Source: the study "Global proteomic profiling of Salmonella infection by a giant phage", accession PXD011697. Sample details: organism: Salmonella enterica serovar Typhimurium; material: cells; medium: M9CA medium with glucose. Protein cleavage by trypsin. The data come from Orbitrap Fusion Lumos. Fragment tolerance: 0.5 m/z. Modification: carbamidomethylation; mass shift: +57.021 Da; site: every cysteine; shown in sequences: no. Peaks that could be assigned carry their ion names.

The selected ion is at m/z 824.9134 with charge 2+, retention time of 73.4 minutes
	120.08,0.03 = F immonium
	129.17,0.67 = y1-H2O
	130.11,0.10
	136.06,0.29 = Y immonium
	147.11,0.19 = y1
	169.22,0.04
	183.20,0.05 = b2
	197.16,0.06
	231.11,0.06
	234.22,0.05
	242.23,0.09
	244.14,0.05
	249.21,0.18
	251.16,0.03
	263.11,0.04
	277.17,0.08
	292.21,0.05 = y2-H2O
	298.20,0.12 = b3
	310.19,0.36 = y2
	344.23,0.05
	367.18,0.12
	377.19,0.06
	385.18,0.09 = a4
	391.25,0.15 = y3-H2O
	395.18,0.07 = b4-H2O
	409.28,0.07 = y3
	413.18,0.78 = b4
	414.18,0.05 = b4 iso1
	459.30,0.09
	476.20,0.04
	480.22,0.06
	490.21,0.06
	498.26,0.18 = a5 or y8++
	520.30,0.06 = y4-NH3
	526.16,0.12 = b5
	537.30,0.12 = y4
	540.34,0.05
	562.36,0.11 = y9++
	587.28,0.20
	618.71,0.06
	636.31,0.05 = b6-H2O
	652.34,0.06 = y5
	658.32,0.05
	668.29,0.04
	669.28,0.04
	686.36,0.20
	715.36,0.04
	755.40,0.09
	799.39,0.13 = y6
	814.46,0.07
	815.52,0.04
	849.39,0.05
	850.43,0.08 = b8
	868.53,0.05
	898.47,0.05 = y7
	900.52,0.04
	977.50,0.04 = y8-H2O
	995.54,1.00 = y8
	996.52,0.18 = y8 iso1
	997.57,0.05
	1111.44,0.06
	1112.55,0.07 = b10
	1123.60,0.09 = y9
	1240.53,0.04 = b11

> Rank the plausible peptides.
[Gln->pyro-Glu]-QADDLKPVFDQVYK, probability 99%

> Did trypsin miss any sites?
Missed cleavages: none.

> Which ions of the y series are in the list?
y1, y2, y3, y4, y5, y6, y7, y8 and y9.

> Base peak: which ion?
The peak at m/z 995.54 is assigned to y8, which represents the last 8 residues (PVFDQVYK), charge 1+.

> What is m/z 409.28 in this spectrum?
The peak at m/z 409.28 belongs to y3, i.e. the last 3 residues (VYK), charge 1+.